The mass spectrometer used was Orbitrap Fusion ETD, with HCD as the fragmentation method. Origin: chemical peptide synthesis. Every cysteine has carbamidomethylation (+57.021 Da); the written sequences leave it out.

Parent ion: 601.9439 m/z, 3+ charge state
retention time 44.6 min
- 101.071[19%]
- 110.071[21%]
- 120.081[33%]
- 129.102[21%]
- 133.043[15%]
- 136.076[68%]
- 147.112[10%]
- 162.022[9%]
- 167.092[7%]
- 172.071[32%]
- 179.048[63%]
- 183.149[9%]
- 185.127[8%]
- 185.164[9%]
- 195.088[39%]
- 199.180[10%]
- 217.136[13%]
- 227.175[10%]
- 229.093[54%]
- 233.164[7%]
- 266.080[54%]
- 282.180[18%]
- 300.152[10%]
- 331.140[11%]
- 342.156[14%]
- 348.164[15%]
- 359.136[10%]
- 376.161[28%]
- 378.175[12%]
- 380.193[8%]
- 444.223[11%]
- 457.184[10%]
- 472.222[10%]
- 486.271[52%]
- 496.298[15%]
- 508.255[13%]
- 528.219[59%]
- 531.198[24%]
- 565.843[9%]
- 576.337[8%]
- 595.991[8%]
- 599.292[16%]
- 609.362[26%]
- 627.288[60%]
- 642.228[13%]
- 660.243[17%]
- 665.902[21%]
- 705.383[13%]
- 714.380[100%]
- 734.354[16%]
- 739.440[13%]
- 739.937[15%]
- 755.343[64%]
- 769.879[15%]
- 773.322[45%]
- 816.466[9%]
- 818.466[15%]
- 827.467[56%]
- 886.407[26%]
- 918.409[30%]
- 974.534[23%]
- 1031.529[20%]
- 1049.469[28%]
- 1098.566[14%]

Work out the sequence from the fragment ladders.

Precursor m/z = 601.9439, charge = 3+, neutral mass = 1802.810 Da.

y ladder as read from the C-terminus, with water plus a proton (19.018) as the base:
y1 179.048: +160.030 = C(+57.02)
y2 266.080: +87.032 = S
y 531.198: +265.118 = a gap that could be H + Q
y 660.243: +129.045 = E
y 773.322: +113.079 = L/I
y 886.407: +113.085 = L/I
y 1049.469: +163.062 = Y
Subtracting the last y ion from MH+: 754.35 = an open gap

From the N-terminus, the b series, with one proton (1.007) as its origin:
b2 195.088: +194.081 = a gap that could be G + H
b3 342.156: +147.068 = F
b4 457.184: +115.028 = D
b5 528.219: +71.035 = A
b6 627.288: +99.069 = V
b7 755.343: +128.055 = Q
b8 918.409: +163.066 = Y

From these steps alone: <194.081>FDAVQYLLE<265.118>SC. Any L could be I.

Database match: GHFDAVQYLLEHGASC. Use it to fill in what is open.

Gap 194.081 -> GH (194.080)
Gap 265.118 -> HGA (265.117)
The whole peptide comes to 1802.805 Da, against 1802.810 measured.

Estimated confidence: 99%
Matched peaks:
y1 179.048
y2 266.080
y5 531.198
y6 660.243
y7 773.322
y8 886.407
y9 1049.469
b2 195.088
b3 342.156
b4 457.184
b4++ 229.093
b5 528.219
b6 627.288
b7 755.343
b7++ 378.175
b8 918.409
b13++ 734.354
b14++ 769.879
y6-H2O 642.228
a2 167.092
a6 599.292
int LL-CO 199.180
int LL 227.175
int LEH 380.193
immonium Q 101.071
immonium H 110.071
immonium F 120.081
immonium C(cam) 133.043
immonium Y 136.076